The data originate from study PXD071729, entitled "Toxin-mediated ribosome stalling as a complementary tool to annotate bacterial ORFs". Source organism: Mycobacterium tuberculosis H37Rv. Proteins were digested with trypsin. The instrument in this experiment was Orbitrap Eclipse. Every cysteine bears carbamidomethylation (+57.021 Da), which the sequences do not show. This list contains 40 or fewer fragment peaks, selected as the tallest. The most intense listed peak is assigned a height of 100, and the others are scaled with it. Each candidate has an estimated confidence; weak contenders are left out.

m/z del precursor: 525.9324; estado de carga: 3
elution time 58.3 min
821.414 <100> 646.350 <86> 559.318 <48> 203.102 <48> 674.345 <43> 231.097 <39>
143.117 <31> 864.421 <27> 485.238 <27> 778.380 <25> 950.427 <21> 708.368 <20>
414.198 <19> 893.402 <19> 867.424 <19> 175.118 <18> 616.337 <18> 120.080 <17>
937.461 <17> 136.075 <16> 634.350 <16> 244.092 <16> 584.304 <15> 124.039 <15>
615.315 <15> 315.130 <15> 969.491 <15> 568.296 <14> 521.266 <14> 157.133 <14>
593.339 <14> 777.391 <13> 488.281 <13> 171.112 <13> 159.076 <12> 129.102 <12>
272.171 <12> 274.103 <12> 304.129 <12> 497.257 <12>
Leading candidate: AVDQAVQSMGGNGLTK
Posterior probability: 90%
Lower-ranked matches: none in contention
Mods: none
Elemental formula: C64H110N20O24S
Calculated monoisotopic mass: 1574.7723 Da
Precursor mass error: +2.0 ppm
Explained intensity: 28%
Bonds covered: 7 of 15
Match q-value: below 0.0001
Precursor neutral mass: 1574.775 Da
Interpreted peaks:
| m/z | ion |
|---|---|
| 646.350 | y7 |
| 143.117 | a2 |
| 864.421 | y9 |
| 485.238 | b5 |
| 414.198 | b4 |
| 584.304 | b6 |
| 315.130 | DQA internal |
| 777.391 | y8 |
| 171.112 | b2 |
| 129.102 | y1-H2O |
Likely also present: TEFDAAEIR (2+, m/z 526.26): y1 175.118, b2 231.097, y4 488.281, y5 559.318, y6 674.345, y7 821.414